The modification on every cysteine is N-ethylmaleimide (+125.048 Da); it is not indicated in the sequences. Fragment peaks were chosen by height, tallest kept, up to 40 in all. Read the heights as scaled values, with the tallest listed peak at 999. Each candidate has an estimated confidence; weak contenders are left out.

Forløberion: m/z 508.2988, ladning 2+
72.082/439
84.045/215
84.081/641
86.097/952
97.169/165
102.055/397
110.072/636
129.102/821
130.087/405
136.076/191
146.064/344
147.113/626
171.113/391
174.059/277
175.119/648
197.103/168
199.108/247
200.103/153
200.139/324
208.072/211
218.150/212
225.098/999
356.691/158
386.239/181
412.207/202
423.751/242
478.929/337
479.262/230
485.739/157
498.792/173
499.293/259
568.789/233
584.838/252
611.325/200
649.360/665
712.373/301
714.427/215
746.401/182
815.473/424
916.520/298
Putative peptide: IREELLSR
Conf.: 65%
Alternatives: IREGVSINK, 5%; anything else, 30%
Another sequence also explains some of the peaks.
Observed mass: 1014.583 Da
Fragment ions, taking the likeliest candidate:
72.082/439 none
84.045/215 immonium E-18
84.081/641 none
86.097/952 immonium L/I
97.169/165 none
102.055/397 immonium E
110.072/636 none
129.102/821 none
130.087/405 none
136.076/191 none
146.064/344 none
147.113/626 none
171.113/391 none
174.059/277 none
175.119/648 y_1
197.103/168 none
199.108/247 none
200.103/153 none
200.139/324 none
208.072/211 none
218.150/212 none
225.098/999 none
356.691/158 none
386.239/181 none
412.207/202 none
423.751/242 none
478.929/337 none
479.262/230 none
485.739/157 none
498.792/173 none
499.293/259 precursor-18^2
568.789/233 none
584.838/252 none
611.325/200 none
649.360/665 none
712.373/301 none
714.427/215 none
746.401/182 y_6
815.473/424 none
916.520/298 none

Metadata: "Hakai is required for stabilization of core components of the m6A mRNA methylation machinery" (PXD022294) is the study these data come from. Taxonomy: Drosophila melanogaster. Recorded for this sample: strain: S2R+; material: cells; genotype: control knockdown (lacZ dsRNA). Protease for the digest: trypsin. The measurements used Q Exactive Plus as the mass spectrometer and HCD for fragmentation.